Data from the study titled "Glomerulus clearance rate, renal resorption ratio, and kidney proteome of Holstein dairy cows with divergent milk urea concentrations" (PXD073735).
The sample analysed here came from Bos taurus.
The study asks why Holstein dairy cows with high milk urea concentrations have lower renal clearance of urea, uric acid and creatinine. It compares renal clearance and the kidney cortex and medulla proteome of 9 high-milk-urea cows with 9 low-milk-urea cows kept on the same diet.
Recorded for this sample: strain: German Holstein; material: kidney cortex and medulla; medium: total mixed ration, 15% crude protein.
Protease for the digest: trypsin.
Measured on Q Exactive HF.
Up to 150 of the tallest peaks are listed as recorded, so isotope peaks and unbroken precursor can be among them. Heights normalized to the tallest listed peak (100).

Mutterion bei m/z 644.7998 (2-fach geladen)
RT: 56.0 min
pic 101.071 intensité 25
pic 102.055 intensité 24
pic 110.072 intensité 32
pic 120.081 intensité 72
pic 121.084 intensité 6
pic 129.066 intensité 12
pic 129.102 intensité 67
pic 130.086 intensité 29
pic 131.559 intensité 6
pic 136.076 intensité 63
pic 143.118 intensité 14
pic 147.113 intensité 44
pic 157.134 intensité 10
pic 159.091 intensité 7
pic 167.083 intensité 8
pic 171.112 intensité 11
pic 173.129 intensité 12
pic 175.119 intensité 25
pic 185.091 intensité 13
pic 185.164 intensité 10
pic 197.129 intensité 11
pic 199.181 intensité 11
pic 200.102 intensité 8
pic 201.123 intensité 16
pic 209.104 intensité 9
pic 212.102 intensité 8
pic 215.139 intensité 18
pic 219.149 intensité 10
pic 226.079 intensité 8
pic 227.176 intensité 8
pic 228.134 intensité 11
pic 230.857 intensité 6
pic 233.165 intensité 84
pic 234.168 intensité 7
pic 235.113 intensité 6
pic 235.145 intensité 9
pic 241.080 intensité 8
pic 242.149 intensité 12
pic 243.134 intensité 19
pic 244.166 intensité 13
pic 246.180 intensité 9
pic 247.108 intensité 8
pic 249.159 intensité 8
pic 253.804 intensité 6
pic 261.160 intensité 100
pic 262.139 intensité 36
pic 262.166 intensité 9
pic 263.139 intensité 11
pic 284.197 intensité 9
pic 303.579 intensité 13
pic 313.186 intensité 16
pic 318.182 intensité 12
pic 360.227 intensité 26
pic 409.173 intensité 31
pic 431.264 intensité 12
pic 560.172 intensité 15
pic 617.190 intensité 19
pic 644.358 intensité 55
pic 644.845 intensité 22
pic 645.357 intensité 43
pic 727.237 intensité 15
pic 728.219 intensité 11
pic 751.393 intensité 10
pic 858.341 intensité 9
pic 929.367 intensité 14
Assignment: LFVALQGC(+47.98)M(+15.99)DK
Estimated probability: 0.90
Alternative assignments: n/a
Formula: C54H89N13O19S2; Monoisotopic mass: 1287.5839 Da; Bonds covered: 8 of 10; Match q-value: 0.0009; From protein: Very long-chain specific acyl-CoA dehydrogenase, mitochondrial (ACADVL, P48818); Position in protein: 470-480
Explained peaks:
- 147.113: y1
- 262.139: y2
- 409.173: y3
- 560.172: y4
- 617.190: y5
- 858.341: y7
- 929.367: y8
- 261.160: b2
- 360.227: b3
- 431.264: b4
- 129.102: y1-H2O
- 130.086: y1-NH3
- 727.237: y6-H2O
- 728.219: y6-NH3
- 233.165: a2
- 143.118: int(VA-CO)
- 171.112: int(VA)
- 242.149: int(LQ)
- 284.197: int(VAL)
- 313.186: int(ALQ)
- 318.182: int(FVA)
- 101.071: imm Q
- 120.081: imm F
- 121.084: imm F M+1
- 234.168: a2 M+1
- 262.166: b2 M+1